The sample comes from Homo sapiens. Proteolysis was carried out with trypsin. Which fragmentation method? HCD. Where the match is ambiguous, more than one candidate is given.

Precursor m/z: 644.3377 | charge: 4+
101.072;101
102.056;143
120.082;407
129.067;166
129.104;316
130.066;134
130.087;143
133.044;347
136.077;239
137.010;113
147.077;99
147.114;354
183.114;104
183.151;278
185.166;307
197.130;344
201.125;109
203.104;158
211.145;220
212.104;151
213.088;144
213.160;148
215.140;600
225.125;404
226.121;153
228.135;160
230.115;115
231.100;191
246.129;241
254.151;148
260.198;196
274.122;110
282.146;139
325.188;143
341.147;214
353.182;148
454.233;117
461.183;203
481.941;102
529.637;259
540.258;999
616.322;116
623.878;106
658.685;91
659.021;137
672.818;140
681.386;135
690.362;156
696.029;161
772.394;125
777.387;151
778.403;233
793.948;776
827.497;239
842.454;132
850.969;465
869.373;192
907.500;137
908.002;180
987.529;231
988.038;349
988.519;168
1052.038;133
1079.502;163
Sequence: ELGATEC[Carbamidomethyl]INPQDYKKPIQ[Deamidated]EVLK [90%]
Theoretical neutral mass: 2573.3047 Da; Matched intensity: 53%; Bonds covered: 10 of 21; Precursor neutral mass: 2573.322 Da
Peak annotations:
793.948 → y13++
215.140 → a2
850.969 → y14++
225.125 → b2-H2O
147.114 → y1
988.038 → y16++ 13C
133.044 → immonium C(cam)
129.104 → y1-H2O
529.637 → y13+++
136.077 → immonium Y
827.497 → y7
987.529 → y16++
341.147 → int(PQD)
260.198 → y2
908.002 → y15++ 13C
212.104 → int(GAT-H2O)
353.182 → b4-H2O
325.188 → int(INP)
130.087 → y1-NH3
102.056 → a1
282.146 → b3-H2O
659.021 → y16+++ 13C
907.500 → y15++
681.386 → y11++
1052.038 → y17++
842.454 → y14-NH3++
772.394 → b20+++
454.233 → b5-H2O
230.115 → int(GAT)
623.878 → y10++
101.072 → immonium Q
658.685 → y16+++